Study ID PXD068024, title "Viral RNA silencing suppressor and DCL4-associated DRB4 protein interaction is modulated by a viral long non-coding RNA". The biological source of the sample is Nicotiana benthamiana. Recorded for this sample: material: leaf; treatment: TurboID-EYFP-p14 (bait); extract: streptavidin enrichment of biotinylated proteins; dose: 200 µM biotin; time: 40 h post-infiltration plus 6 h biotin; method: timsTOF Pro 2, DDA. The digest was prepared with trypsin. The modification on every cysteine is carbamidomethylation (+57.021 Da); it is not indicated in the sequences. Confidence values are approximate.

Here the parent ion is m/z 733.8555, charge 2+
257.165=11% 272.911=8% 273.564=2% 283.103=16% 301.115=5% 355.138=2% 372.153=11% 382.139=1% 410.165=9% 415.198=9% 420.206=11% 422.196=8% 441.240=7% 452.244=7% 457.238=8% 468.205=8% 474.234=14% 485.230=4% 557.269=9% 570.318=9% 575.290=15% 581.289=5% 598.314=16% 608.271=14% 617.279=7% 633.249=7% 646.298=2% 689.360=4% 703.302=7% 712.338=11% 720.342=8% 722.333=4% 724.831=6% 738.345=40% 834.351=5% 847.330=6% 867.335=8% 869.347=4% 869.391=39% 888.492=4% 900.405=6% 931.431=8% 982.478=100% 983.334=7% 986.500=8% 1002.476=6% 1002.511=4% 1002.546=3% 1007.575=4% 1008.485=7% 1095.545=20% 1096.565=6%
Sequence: EGNAILMYTGNQR
How sure: 0.99
Not ruled out: none in contention
Elemental formula: C61H99N19O21S | Cleavages seen: 7 of 12 | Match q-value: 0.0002 | Order not shown by the fragments: E1-N3, G10-R13
Peak labels:
mz,ion
283.10,b_3-H2O
301.12,b_3
372.15,b_4
457.24,a_5
468.21,b_5-NH3
474.23,y_4
485.23,b_5
557.27,y_5-H2O
570.32,a_6
575.29,y_5
581.29,b_6-NH3
598.31,b_6
712.34,b_7-NH3
720.34,y_6-H2O
738.35,y_6
869.39,y_7
982.48,y_8
1095.55,y_9